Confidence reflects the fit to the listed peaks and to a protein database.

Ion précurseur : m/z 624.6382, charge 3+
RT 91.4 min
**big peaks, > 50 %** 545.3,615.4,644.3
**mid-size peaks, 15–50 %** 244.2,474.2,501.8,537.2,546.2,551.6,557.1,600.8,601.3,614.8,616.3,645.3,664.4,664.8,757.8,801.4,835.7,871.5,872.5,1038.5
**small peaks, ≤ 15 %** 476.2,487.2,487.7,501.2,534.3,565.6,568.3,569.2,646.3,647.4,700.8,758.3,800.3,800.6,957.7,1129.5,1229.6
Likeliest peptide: MAQFTHWVAGVVADDPK
Certainty: confident
Elemental formula: C85H126N22O24S
Precursor mass error: -5.8 ppm
Bonds covered: 9 of 16
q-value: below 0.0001
Measured neutral mass: 1870.893 Da
Marked peaks: 244.2 y2 | 474.2 y4 | 501.2 b8(2+) | 537.2 b9(2+) | 545.3 y5 | 546.2 y5+i | 565.6 b10(2+) | 614.8 b11(2+) | 644.3 y6 | 645.3 y6+i | 664.8 b12(2+) | 757.8 b14(2+) | 835.7 y15(2+) | 871.5 y9 | 1129.5 b10

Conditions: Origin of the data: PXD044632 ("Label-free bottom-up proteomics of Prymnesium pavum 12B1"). In terms of species, the sample is from Prymnesium parvum. Sample conditions: strain: 12B1; material: lyophilized cell pellet; extract: tryptic peptides (urea/SDS lysate). The digestion used trypsin. Acquisition: CID on Orbitrap Fusion. Fragment tolerance: 0.5 m/z.